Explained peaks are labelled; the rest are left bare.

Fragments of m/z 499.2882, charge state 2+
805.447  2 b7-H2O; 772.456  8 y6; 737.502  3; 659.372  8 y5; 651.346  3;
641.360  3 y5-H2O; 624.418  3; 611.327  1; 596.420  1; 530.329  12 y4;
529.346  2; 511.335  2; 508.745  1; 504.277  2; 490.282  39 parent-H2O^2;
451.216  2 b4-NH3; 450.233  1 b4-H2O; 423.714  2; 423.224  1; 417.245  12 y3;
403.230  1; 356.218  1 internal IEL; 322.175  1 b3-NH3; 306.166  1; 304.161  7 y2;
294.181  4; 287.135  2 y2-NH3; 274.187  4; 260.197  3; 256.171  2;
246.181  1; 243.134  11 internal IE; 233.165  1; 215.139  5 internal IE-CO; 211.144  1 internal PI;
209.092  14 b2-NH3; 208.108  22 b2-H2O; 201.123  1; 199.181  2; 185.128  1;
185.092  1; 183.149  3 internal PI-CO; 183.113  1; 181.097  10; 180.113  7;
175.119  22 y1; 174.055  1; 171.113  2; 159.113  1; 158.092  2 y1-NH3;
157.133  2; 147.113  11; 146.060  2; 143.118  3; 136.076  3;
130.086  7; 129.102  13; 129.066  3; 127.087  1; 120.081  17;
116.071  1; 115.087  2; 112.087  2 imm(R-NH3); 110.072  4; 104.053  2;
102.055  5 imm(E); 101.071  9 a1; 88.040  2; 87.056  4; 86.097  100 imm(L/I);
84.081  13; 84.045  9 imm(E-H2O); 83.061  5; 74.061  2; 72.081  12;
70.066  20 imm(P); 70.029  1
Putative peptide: QPIELLER
Assignment confidence: 99%
Alternative assignments: none
Mods: none; Formula: C44H76N12O14; Theoretical neutral mass: 996.5604 Da; Matched intensity: 64%; Bonds covered: 6 of 7; Source protein: TonB dependent receptor (VSAL_II0110, B6EQ93); Precursor neutral mass: 996.562 Da; Order not fixed by the main ion series: Q1-P2

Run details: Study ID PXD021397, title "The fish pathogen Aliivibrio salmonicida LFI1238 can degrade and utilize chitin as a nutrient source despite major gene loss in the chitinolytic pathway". The sample derives from Aliivibrio salmonicida LFI1238. Sample conditions: strain: LFI1238; medium: minimal medium with 1% beta-chitin as sole carbon source; time: mid-exponential phase. Proteolysis was carried out with trypsin. Fragmentation: HCD; instrument: Q Exactive.